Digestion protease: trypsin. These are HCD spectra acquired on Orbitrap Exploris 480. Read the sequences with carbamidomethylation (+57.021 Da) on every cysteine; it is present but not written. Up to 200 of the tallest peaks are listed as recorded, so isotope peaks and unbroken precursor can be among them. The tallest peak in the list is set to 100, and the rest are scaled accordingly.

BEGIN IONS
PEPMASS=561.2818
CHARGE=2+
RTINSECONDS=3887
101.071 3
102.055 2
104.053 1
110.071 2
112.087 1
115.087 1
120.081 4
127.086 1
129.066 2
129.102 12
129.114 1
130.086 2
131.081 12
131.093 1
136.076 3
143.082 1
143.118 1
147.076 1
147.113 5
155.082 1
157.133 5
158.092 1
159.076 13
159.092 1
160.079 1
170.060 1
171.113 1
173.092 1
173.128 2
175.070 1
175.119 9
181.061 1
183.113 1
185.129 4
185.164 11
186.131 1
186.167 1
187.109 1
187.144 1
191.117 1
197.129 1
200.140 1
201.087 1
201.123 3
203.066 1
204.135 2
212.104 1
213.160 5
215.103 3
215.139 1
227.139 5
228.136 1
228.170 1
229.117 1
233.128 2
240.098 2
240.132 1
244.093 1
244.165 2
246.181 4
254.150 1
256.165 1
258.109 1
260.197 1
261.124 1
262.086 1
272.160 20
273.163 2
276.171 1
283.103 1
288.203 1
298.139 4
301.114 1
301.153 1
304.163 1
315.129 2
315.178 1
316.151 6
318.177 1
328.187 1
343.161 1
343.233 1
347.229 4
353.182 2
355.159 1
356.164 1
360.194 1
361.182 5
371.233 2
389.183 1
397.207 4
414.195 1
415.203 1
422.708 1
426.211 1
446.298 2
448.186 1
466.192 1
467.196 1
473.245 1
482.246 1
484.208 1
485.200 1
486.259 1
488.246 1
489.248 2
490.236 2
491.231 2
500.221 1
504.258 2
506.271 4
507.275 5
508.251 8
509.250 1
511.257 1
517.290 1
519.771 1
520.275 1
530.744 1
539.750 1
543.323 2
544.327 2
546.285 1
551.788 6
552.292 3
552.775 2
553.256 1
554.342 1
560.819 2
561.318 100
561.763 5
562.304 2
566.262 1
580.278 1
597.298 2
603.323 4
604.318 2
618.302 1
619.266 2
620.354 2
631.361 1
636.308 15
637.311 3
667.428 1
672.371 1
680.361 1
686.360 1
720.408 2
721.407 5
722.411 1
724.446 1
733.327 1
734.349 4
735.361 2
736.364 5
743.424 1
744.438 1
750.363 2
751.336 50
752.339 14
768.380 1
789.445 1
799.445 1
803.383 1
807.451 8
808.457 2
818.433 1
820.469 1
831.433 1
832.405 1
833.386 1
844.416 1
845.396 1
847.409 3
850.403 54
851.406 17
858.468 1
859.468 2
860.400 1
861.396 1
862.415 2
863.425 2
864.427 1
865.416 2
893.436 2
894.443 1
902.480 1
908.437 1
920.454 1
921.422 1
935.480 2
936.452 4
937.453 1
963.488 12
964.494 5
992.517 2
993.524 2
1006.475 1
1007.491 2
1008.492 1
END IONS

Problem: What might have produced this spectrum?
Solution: SAIVDQFGER
Match probability: 99%

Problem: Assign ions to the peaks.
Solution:
- 175.119: y1
- 304.163: y2
- 361.182: y3
- 508.251: y4
- 636.308: y5
- 751.336: y6
- 850.403: y7
- 963.488: y8
- 482.246: y8++
- 159.076: b2
- 272.160: b3
- 486.259: b5
- 158.092: y1-NH3
- 490.236: y4-H2O
- 618.302: y5-H2O
- 733.327: y6-H2O
- 473.245: y8-H2O++
- 254.150: b3-H2O
- 131.081: a2
- 244.165: a3
- 157.133: int(AI-CO)
- 185.129: int(AI)
- 185.164: int(IV-CO)
- 187.109: int(VD-CO)
- 213.160: int(IV)
- 215.103: int(VD)
- 244.093: int(DQ)
- 328.187: int(IVD)
- 343.161: int(VDQ)
- 101.071: imm. Q
- 102.055: imm. E
- 112.087: imm. R-NH3
- 120.081: imm. F
- 129.114: imm. R
- 160.079: b2 M+1
- 186.131: int(AI) M+1
- 186.167: int(IV-CO) M+1
- 273.163: b3 M+1
- 509.250: y4 M+1
- 637.311: y5 M+1
- 752.339: y6 M+1
- 851.406: y7 M+1
- 964.494: y8 M+1

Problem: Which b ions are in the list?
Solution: b2, b3 and b5.